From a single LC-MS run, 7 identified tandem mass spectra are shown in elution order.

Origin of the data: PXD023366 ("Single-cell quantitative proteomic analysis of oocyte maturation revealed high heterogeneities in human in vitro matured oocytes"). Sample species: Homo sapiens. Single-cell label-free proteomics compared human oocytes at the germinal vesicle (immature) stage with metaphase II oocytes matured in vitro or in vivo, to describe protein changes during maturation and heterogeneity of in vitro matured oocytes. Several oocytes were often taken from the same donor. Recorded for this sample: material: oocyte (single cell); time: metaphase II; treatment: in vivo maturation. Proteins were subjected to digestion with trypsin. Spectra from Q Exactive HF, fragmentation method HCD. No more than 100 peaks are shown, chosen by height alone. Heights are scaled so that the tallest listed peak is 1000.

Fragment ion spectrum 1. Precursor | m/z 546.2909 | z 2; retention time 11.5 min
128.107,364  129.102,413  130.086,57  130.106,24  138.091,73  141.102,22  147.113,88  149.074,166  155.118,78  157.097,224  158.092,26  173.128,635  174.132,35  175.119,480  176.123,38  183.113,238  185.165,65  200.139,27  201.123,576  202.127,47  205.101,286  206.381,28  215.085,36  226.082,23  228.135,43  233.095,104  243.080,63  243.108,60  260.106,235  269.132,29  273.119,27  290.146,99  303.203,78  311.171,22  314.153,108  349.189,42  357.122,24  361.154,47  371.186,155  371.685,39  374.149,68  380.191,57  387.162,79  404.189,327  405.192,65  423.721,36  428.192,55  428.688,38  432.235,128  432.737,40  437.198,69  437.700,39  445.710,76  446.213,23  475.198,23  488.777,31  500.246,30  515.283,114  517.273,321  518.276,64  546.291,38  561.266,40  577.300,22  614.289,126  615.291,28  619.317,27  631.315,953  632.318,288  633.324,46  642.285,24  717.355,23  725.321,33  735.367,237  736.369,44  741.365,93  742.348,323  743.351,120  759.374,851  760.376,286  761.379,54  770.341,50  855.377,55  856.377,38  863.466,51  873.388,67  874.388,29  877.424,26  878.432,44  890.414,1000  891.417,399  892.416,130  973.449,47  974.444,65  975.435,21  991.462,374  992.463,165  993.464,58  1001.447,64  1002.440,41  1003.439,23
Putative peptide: DLKGYPDGVK - 90%
Assignments: 147.113 is y1+, 303.203 is y3+, 515.283 is y5+, 735.367 is y7+, 863.466 is y8+, 432.235 is y8++, 488.777 is y9++, 577.300 is b5+, 129.102 is y1-H2O+, 130.086 is y1-NH3+, 717.355 is y7-H2O+, 423.721 is y8-NH3++, 201.123 is a2+, 546.291 is p++, 130.106 is y1-H2O+ isotope, 202.127 is a2+ isotope, 432.737 is y8++ isotope, 736.369 is y7+ isotope

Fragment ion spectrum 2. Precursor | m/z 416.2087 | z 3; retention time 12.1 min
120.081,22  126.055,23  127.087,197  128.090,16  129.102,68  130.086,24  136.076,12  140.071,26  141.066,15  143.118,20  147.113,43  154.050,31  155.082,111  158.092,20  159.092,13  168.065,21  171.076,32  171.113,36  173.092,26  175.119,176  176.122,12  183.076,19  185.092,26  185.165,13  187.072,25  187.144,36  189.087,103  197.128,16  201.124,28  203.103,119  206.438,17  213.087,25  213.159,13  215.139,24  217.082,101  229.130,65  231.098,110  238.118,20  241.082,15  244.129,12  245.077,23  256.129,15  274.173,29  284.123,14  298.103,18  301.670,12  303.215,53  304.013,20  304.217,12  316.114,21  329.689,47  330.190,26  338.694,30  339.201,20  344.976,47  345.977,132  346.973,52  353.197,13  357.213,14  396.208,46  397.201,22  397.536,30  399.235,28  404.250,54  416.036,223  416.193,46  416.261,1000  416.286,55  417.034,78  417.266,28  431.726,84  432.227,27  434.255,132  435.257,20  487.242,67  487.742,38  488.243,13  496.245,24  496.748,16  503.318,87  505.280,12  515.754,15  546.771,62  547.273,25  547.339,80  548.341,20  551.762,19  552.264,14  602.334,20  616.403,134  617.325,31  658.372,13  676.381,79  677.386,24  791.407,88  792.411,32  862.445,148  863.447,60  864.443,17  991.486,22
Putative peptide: GPTEADELMKR - 99%
Assignments: 175.119 is y1+, 303.215 is y2+, 434.255 is y3+, 547.339 is y4+, 274.173 is y4++, 676.381 is y5+, 338.694 is y5++, 791.407 is y6+, 396.208 is y6++, 862.445 is y7+, 431.726 is y7++, 991.486 is y8+, 496.245 is y8++, 546.771 is y9++, 397.201 is y10+++, 155.082 is b2+, 256.129 is b3+, 158.092 is y1-NH3+, 658.372 is y5-H2O+, 329.689 is y5-H2O++, 487.242 is y8-H2O++, 238.118 is b3-H2O+, 127.087 is a2+, 187.072 is int(AD), 203.103 is int(TE-CO), 213.087 is int(TE-H2O), 217.082 is int(DE-CO), 231.098 is int(TE), 245.077 is int(DE), 298.103 is int(EAD-H2O), 316.114 is int(EAD), 128.090 is a2+ isotope, 176.122 is y1+ isotope, 304.217 is y2+ isotope, 330.190 is y5-H2O++ isotope, 397.536 is y10+++ isotope, 432.227 is y7++ isotope, 435.257 is y3+ isotope, 487.742 is y8-H2O++ isotope, 488.243 is y8-H2O++ 2nd isotope, 496.748 is y8++ isotope, 547.273 is y9++ isotope, 548.341 is y4+ isotope, 677.386 is y5+ isotope, 792.411 is y6+ isotope, 863.447 is y7+ isotope

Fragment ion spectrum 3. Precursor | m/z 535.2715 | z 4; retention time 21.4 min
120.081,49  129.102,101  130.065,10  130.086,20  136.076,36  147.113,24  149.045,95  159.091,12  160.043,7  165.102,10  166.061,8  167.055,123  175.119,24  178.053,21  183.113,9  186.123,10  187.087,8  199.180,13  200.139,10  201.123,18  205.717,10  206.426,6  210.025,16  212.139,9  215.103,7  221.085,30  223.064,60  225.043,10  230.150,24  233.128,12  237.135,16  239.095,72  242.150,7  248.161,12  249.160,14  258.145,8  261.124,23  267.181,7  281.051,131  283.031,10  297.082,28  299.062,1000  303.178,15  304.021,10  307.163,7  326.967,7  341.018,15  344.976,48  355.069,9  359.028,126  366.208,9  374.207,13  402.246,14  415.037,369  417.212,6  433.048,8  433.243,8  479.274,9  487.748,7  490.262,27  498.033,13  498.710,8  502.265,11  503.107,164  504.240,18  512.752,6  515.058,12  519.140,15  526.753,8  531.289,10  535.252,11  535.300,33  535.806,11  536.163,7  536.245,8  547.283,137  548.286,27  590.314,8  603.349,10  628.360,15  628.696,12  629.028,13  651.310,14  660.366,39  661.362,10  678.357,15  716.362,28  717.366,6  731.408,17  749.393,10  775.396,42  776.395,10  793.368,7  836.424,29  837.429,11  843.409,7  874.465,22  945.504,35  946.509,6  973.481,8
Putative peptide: KNVHMNDNVLHSAFEVGAR - 90%
Assignments: 175.119 is y1+, 303.178 is y3+, 402.246 is y4+, 531.289 is y5+, 678.357 is y6+, 749.393 is y7+, 836.424 is y8+, 973.481 is y9+, 479.274 is b4+, 526.753 is b9++, 120.081 is imm(F), 837.429 is y8+ isotope
Apparently also in the isolation window: TKPYIQVDIGGGQTK [z=3] - 147.113 is y1+, 230.150 is b2+, 248.161 is y2+, 433.243 is y4+, 490.262 is b4+, 547.283 is y6+, 603.349 is b5+, 660.366 is y7+, 731.408 is b6+, 775.396 is y8+, 874.465 is y9+, 945.504 is b8+

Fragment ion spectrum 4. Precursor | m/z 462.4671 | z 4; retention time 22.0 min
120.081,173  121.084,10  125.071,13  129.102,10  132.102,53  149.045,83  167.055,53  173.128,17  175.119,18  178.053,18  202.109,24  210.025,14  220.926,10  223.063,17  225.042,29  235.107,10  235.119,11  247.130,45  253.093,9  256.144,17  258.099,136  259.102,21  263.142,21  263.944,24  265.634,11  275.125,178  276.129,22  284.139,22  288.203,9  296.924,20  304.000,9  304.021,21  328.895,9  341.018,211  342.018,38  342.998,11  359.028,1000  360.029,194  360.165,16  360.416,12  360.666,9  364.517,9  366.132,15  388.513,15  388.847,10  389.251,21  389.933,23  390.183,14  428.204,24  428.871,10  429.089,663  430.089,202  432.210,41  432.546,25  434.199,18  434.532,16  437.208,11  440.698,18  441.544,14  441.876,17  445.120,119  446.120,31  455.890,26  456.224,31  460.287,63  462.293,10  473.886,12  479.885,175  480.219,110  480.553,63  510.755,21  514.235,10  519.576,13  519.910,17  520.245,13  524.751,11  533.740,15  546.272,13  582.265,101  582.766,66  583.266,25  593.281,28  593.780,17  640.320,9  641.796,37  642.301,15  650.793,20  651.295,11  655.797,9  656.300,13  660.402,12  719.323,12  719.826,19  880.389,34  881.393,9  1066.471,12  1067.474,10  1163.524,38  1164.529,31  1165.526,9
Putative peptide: HHPWAERPSSHDFMI - 90%
Assignments: 132.102 is y1+, 263.142 is y2+, 428.204 is y14++++, 275.125 is b2+, 593.281 is b10++, 441.544 is b11+++, 719.323 is b12++, 479.885 is b12+++, 247.130 is a2+, 120.081 is imm(F), 121.084 is imm(F) isotope, 276.129 is b2+ isotope, 441.876 is b11+++ isotope, 480.219 is b12+++ isotope, 480.553 is b12+++ 2nd isotope, 593.780 is b10++ isotope, 719.826 is b12++ isotope

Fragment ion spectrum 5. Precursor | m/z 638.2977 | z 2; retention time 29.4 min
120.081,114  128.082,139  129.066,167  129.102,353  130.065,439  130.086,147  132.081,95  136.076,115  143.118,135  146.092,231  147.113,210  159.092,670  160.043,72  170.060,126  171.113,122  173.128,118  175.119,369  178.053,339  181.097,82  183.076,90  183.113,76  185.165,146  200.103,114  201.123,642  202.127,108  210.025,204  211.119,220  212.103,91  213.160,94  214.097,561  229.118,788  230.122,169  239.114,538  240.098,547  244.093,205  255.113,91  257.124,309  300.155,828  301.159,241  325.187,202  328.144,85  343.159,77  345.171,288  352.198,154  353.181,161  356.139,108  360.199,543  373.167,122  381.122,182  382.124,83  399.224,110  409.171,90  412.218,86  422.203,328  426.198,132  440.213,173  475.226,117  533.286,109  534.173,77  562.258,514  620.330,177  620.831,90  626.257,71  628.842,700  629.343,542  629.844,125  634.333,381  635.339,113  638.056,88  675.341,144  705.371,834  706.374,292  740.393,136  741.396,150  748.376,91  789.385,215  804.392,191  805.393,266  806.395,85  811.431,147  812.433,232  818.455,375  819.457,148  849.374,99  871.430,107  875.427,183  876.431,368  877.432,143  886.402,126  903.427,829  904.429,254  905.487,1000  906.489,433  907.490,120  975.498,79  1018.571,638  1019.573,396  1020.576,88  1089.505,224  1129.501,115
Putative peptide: WWNNLSDGQR - 99%
Assignments: 175.119 is y1+, 360.199 is y3+, 475.226 is y4+, 562.258 is y5+, 675.341 is y6+, 789.385 is y7+, 903.427 is y8+, 1089.505 is y9+, 373.167 is b2+, 886.402 is y8-NH3+, 345.171 is a2+, 159.092 is imm(W), 904.429 is y8+ isotope
Apparently also in the isolation window: QQISLATQMVR [z=2] - 257.124 is b2+, 533.286 is y4+, 634.333 is y5+, 705.371 is y6+, 818.455 is y7+, 905.487 is y8+, 1018.571 is y9+

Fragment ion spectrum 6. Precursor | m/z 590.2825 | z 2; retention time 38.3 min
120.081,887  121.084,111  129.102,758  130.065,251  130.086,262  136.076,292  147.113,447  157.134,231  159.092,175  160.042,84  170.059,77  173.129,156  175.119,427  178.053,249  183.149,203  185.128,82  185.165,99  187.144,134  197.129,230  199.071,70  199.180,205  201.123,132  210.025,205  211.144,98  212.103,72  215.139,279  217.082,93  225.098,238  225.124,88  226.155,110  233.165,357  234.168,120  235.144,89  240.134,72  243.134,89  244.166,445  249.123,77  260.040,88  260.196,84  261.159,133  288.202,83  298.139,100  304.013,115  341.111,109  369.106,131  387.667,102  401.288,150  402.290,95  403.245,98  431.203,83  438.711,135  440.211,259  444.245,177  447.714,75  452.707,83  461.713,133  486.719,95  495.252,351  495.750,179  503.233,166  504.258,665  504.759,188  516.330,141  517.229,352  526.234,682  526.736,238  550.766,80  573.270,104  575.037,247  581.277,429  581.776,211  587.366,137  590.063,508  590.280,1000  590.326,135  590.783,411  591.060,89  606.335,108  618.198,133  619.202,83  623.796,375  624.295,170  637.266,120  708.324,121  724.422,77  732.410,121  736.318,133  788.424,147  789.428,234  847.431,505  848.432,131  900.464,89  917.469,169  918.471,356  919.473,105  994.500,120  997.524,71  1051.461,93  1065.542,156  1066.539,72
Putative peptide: KDISAMEEEK - 85%
Assignments: 147.113 is y1+, 736.318 is y6+, 1051.461 is y9+, 526.234 is y9++, 444.245 is b4+, 452.707 is b8++, 517.229 is b9++, 129.102 is y1-H2O+, 130.086 is y1-NH3+, 581.277 is p-H2O++, 590.280 is p++, 526.736 is y9++ isotope, 581.776 is p-H2O++ isotope, 590.783 is p++ isotope

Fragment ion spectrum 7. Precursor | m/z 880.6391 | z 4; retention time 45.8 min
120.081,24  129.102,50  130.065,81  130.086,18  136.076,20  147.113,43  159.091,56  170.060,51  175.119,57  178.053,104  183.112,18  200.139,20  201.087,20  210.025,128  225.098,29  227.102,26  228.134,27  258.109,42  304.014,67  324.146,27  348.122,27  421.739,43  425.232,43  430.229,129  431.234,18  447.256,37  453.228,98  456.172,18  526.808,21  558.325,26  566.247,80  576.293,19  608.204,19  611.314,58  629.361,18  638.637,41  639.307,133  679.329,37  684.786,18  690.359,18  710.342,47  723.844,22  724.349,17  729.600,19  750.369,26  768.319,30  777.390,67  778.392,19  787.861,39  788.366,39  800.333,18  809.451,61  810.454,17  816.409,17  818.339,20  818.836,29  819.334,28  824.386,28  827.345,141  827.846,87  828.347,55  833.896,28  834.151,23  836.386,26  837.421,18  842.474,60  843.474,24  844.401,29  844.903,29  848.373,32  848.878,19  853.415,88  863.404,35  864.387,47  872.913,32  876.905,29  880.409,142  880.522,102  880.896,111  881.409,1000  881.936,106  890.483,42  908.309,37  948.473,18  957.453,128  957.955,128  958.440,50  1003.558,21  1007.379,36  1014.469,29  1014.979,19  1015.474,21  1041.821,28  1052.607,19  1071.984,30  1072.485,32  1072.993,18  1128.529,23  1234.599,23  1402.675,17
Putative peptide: AEM(+15.99)MEDGQVQEIDNPELGDAEEDSELAKPGEK - 90% / AEMM(+15.99)EDGQVQEIDNPELGDAEEDSELAKPGEK - 5%
Assignments (first sequence): 147.113 is y1+, 430.229 is y4+, 558.325 is y5+, 629.361 is y6+, 1402.675 is y13+, 787.861 is y15++, 844.401 is y16++, 957.453 is y18++, 638.637 is y18+++, 1014.469 is y19++, 1071.984 is y20++, 1128.529 is y21++, 201.087 is b2+, 348.122 is b3+, 608.204 is b5+, 908.309 is b8+, 1007.379 is b9+, 129.102 is y1-H2O+, 130.086 is y1-NH3+, 456.172 is int(DNPE), 431.234 is y4+ isotope, 788.366 is y15++ isotope, 844.903 is y16++ isotope, 957.955 is y18++ isotope, 1014.979 is y19++ isotope, 1015.474 is y19++ 2nd isotope, 1072.485 is y20++ isotope, 1072.993 is y20++ 2nd isotope